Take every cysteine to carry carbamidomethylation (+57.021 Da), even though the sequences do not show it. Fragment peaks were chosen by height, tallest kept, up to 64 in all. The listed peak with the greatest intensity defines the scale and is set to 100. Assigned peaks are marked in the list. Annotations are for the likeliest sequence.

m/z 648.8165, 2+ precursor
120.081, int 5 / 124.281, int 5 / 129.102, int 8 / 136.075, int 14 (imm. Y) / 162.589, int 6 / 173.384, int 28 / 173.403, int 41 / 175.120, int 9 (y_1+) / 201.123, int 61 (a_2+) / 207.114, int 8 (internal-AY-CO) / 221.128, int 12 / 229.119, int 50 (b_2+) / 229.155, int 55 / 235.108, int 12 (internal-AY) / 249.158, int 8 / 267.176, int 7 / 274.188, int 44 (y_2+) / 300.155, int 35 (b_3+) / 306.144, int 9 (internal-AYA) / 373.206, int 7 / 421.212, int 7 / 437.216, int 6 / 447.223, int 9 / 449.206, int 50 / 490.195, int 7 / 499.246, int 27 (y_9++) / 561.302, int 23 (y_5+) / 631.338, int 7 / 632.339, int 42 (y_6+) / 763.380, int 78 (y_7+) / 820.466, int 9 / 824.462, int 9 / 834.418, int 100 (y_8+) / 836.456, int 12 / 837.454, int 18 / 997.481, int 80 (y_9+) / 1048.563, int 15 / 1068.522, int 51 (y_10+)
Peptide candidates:
1) DIAYAMAATDVR [near certain, 99%]
Mods: none | Theoretical neutral mass: 1295.6180 Da | Share of listed intensity explained: 66% | Bond coverage: 8 of 11 | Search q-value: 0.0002 | Observed mass: 1295.618 Da | Residues the ladder does not order: D1-I2, A8-D10

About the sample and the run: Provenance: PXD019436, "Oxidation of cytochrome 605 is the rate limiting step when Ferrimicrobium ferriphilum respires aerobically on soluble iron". The analysed material came from Ferrimicrobium acidiphilum DSM 19497. The sample: run type: fraction series; strain: DSM 19497; material: cells; fraction: basic reverse phase fraction 07. Enzyme used for proteolysis: trypsin. Instrument used: Orbitrap Fusion. Fragmentation used: HCD.